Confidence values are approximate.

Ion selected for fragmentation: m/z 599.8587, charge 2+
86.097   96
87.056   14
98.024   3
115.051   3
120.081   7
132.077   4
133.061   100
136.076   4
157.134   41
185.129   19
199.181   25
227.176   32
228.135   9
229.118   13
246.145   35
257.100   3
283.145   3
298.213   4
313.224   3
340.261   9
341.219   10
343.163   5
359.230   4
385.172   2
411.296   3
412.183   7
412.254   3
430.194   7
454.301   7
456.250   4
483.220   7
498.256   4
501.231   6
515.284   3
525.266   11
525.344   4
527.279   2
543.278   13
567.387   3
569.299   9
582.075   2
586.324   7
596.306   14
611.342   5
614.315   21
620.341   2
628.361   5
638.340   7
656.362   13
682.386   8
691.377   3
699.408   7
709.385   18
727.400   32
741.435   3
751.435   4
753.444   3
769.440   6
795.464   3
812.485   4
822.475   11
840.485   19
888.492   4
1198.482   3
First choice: ALSDGGLLILLN
Estimated confidence: confident, 99%
Other contenders: n/a
Modified residues: none
Formula: C54H95N13O17
Monoisotopic mass: 1197.6969 Da
Cleavages seen: 7 of 11
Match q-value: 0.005
Protein match: Biotin carboxylase (SMACR_09567, A0A8S8ZG96)
Protein's organism: Sordaria macrospora
Measured neutral mass: 1197.703 Da
Peptide ends: one end was not made by the enzyme
Annotation: 133.061 = y1+, 246.145 = y2+, 359.230 = y3+, 185.129 = b2+, 501.231 = b6+, 614.315 = b7+, 727.400 = b8+, 840.485 = b9+, 115.051 = y1-H2O+, 228.135 = y2-H2O+, 229.118 = y2-NH3+, 341.219 = y3-H2O+, 454.301 = y4-H2O+, 483.220 = b6-H2O+, 596.306 = b7-H2O+, 709.385 = b8-H2O+, 822.475 = b9-H2O+, 157.134 = a2+, 586.324 = a7+, 699.408 = a8+, 812.485 = a9+, 199.181 = internal LL-CO, 227.176 = internal LL, 340.261 = internal LLI, 343.163 = internal DGGL, 86.097 = imm L/I, 87.056 = imm N

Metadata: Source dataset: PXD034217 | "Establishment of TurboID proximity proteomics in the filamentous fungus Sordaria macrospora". Organism of origin: Sordaria macrospora. Sample conditions: material: mycelium; medium: Sordaria Westergaard's medium with 50 nM biotin and 40 mg/L arginine; time: 4 days growth; treatment: biotin boost 10 µM, 30 min; extract: biotin affinity purification (Strep-Tactin). Enzymatic digestion was performed using trypsin. Instrument used: Q Exactive HF. Charge deconvolution was applied to those fragments whose charge was readable.